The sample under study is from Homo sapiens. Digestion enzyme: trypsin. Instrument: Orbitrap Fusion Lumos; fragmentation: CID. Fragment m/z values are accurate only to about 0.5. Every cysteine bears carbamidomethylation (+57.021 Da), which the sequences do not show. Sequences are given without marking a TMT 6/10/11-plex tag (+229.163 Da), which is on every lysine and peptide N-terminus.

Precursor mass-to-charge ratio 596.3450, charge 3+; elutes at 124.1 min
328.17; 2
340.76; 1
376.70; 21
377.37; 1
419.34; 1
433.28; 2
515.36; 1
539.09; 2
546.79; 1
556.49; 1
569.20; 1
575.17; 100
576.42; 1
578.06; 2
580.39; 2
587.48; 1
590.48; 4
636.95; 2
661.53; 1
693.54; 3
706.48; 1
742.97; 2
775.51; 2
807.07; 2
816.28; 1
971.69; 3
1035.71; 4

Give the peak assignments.
376.70 b5++, 1035.71 y8+, 590.48 precursor-H2O+++, 693.54 b10++, 775.51 y6+

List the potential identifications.
  RPPGDIM[+15.9949]FLLVQR | 0.99